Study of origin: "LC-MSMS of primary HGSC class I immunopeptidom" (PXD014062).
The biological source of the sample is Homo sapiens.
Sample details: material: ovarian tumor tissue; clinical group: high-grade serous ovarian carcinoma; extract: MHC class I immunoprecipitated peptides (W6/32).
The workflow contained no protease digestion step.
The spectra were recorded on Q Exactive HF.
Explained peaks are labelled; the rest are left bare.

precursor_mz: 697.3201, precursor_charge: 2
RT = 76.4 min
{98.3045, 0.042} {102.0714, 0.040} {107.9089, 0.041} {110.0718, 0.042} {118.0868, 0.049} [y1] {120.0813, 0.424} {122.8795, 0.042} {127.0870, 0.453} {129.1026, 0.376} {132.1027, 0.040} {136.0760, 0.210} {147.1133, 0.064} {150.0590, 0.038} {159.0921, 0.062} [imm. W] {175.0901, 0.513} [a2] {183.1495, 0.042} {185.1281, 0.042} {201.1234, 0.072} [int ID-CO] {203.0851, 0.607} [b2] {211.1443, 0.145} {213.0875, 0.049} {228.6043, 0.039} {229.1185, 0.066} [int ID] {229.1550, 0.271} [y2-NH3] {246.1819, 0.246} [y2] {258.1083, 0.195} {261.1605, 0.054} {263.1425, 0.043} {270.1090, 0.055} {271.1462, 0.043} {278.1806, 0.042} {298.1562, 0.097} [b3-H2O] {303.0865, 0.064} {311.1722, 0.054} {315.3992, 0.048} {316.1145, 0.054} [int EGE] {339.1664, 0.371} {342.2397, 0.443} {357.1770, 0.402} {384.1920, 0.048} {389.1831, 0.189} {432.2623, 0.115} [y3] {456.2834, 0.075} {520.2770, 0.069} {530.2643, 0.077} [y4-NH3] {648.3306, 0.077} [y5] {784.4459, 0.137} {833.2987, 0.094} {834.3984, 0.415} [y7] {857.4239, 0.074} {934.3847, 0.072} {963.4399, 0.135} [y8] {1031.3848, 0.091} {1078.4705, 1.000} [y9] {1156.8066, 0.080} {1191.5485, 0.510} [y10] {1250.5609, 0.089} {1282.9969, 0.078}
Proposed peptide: AMIDEGETDWKV
Assignment confidence: confident
Precursor mass error: +1.8 ppm | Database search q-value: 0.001 | Source protein: Inorganic pyrophosphatase (PPA1, Q15181) | Location: 145-156 | Taxon: Homo sapiens | Observed mass: 1392.626 Da | Stretches of unproven order: A1-M2, G6-E7, T8-D9